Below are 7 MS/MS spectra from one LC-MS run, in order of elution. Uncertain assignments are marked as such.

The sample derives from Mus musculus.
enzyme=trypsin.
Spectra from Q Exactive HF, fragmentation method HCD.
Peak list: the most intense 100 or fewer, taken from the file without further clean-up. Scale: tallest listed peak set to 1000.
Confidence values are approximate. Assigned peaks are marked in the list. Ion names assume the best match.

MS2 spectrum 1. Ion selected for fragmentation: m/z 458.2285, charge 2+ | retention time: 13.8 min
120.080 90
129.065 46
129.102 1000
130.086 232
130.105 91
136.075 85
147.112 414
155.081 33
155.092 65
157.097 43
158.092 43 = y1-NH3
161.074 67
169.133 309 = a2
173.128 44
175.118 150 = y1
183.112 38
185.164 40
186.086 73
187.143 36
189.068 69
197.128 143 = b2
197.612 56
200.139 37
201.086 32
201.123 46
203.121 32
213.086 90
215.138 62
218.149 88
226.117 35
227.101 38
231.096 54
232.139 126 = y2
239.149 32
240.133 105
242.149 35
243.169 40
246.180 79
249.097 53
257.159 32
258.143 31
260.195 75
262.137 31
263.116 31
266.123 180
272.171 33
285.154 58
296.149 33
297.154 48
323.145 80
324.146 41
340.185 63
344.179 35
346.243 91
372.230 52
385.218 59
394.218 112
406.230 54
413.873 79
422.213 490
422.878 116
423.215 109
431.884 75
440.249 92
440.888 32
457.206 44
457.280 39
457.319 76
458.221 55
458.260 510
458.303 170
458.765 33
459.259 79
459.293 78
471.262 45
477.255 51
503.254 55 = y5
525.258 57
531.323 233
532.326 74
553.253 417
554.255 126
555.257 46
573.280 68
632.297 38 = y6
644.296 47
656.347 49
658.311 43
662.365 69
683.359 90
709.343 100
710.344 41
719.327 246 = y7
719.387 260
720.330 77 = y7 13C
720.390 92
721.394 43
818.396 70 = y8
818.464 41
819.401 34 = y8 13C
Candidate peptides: {"PVSEVGDGR": 0.90}
PTMs: none
Theoretical neutral mass: 914.4458 Da
Protein match: Titin (Ttn, A2ASS6)
Residues: 30768-30776
Neutral mass: 914.442 Da

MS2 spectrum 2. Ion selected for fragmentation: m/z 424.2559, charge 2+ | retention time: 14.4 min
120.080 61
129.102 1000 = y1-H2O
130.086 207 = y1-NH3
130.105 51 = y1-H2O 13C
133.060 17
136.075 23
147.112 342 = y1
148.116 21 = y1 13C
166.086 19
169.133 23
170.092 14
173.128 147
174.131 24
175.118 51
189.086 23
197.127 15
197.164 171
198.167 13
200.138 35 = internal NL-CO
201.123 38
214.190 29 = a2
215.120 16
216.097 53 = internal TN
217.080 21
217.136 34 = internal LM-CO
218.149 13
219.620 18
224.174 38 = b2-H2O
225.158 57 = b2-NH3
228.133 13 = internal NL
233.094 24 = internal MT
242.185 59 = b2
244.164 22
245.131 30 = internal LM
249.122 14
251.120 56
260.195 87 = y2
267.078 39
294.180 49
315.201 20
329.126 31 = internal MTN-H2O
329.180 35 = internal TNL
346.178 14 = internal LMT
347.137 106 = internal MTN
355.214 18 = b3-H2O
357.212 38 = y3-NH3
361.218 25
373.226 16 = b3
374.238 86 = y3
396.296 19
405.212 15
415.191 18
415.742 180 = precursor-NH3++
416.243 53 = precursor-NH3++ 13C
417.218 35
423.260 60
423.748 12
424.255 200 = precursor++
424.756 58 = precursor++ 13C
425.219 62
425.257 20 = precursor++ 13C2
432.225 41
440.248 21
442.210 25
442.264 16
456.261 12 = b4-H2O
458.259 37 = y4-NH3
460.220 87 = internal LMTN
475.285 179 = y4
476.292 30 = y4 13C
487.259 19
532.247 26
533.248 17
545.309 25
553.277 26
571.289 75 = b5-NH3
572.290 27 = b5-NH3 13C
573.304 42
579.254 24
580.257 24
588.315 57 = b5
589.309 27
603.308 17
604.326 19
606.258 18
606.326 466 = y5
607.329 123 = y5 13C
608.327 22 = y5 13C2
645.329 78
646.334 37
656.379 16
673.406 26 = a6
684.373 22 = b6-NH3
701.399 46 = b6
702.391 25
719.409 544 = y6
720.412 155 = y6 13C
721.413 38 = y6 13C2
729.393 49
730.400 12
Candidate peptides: {"KLMTNLK": 0.99}
PTMs: none
Theoretical neutral mass: 846.4997 Da
Neutral mass: 846.497 Da

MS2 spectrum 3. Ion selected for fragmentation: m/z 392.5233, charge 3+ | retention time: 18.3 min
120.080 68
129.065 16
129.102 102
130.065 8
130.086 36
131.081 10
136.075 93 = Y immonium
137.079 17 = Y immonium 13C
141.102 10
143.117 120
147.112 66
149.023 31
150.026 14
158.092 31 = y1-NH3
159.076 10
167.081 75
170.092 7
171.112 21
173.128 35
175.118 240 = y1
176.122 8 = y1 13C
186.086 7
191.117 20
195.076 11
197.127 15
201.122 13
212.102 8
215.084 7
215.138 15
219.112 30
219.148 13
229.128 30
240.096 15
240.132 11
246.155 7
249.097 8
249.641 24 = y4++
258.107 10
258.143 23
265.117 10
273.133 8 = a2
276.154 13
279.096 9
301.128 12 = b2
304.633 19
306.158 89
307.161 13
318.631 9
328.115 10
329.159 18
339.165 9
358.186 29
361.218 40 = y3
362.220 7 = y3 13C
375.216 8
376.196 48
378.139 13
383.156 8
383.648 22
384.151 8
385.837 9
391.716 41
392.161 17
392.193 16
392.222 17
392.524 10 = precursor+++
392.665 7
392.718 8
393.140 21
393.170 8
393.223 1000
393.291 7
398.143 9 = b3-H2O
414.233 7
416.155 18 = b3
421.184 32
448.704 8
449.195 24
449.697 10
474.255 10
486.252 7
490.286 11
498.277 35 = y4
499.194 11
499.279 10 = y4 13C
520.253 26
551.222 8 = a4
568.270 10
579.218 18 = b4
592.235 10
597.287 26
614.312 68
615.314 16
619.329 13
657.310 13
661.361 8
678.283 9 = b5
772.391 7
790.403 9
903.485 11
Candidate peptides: {"HYDYVHSVR": 0.98}
PTMs: none
Theoretical neutral mass: 1174.5520 Da
Protein match: Nebulin (Neb, A0A571BF58)
Residues: 5639-5647
Neutral mass: 1174.548 Da

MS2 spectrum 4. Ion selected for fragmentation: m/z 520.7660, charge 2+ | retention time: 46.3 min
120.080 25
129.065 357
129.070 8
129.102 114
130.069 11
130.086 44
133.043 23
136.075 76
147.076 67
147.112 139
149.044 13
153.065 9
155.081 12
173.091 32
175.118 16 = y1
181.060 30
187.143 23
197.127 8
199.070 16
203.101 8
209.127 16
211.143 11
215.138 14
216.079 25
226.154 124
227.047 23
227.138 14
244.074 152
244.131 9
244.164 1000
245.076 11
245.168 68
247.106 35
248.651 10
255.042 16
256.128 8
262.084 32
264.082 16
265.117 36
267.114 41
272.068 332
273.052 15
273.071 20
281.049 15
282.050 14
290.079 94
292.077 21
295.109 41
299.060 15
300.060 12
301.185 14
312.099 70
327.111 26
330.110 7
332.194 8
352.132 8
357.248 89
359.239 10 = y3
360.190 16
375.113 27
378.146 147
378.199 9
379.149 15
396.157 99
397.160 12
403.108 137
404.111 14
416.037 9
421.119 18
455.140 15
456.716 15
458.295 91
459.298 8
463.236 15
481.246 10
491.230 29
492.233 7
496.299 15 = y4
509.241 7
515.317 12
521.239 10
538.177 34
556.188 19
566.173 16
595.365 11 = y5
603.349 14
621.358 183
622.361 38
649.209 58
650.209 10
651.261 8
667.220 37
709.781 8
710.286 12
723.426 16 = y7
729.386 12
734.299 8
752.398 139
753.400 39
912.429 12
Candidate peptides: {"EGMGAVHALR": 0.55, "anything else": 0.45}
Neutral mass: 1039.517 Da

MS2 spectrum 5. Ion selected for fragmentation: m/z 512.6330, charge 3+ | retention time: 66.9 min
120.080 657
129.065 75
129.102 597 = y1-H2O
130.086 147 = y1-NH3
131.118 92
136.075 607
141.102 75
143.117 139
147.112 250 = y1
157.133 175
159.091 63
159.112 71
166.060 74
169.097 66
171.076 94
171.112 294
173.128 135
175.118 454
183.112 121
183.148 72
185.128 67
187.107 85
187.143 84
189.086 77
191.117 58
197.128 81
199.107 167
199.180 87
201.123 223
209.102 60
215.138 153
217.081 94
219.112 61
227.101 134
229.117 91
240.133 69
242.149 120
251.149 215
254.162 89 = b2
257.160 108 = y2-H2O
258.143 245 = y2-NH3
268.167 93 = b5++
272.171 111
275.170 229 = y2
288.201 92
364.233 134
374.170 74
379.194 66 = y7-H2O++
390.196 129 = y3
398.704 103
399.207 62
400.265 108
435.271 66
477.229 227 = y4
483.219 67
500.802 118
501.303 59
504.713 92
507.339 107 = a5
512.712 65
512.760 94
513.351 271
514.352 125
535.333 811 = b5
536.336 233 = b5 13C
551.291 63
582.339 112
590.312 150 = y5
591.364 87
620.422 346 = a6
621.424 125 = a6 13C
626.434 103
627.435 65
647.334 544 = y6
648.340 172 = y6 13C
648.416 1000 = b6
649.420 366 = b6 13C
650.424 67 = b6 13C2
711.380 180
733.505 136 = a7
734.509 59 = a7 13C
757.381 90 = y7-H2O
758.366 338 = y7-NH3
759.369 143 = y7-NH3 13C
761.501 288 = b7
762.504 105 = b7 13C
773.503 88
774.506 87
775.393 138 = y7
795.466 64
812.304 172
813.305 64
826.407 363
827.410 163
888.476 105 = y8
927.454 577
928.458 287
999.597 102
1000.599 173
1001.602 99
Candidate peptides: {"PRPIAILQGLSDQK": 0.99}
PTMs: none
Theoretical neutral mass: 1534.8831 Da
Protein match: Titin (Ttn, A2ASS6)
Residues: 2359-2372
Neutral mass: 1534.877 Da

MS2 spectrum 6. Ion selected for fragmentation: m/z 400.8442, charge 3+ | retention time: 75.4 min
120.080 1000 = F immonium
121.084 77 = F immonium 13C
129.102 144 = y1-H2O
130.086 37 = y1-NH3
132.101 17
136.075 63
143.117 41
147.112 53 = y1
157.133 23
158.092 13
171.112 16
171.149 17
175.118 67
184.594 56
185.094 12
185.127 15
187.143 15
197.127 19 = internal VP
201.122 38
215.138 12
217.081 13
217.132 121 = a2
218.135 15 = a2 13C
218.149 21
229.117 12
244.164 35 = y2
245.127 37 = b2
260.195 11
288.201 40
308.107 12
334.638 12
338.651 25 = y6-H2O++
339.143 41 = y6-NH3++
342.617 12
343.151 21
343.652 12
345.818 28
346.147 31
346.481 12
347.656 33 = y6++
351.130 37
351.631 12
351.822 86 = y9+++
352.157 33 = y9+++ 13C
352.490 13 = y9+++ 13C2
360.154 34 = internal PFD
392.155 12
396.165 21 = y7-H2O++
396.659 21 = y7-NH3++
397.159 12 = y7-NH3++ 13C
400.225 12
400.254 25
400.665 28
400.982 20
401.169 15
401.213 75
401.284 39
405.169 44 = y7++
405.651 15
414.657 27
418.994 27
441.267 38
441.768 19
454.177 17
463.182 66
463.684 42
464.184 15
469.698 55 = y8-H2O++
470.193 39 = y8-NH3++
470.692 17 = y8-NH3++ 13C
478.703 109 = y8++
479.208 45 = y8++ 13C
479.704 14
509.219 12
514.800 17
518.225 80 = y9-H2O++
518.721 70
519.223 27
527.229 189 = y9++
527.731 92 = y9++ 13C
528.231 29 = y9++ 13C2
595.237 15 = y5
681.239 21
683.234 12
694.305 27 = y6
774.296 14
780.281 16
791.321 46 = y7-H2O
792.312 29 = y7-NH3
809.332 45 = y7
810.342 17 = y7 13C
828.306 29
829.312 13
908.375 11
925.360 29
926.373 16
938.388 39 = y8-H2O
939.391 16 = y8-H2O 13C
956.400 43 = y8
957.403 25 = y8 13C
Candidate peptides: {"FPFDVPSEPK and a calcium ion in place of two protons (+37.947 Da), position not fixed by the fragments": 0.90}
Protein match: Titin (Ttn, A2ASS6)
Residues: 20876-20885
Neutral mass: 1199.511 Da

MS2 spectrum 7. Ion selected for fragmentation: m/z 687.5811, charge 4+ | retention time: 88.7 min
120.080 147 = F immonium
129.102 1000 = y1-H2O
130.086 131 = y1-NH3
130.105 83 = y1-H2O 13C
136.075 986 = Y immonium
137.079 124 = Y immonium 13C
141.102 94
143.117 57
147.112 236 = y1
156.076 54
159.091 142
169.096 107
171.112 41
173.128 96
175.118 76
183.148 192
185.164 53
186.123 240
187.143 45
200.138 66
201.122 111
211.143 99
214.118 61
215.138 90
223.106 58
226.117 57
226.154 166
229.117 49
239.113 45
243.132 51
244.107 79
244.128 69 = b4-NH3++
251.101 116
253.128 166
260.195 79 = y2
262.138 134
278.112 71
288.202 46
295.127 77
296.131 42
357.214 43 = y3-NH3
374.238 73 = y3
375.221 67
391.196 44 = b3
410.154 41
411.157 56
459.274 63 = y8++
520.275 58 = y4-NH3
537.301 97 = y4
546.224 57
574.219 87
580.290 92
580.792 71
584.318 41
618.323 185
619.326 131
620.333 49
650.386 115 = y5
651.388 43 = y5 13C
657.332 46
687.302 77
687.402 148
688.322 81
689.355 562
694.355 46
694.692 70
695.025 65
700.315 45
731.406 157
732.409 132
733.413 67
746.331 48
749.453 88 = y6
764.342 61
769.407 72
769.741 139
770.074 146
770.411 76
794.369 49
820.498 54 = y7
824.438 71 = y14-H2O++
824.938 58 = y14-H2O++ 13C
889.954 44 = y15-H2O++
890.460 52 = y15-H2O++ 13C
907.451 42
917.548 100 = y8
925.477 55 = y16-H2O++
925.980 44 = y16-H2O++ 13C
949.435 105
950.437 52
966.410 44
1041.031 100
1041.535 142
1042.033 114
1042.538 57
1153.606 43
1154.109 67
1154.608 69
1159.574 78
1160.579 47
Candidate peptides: {"FDKIEDMAMMTHLHEPAVLYNLK as its M+1 isotope": 0.90}
PTMs: none
Theoretical neutral mass: 2745.3329 Da
Protein match: Myosin, heavy polypeptide 13, skeletal muscle (Myh13, B1AR69)
Residues: 85-107
Neutral mass: 2746.295 Da (M+1 peak)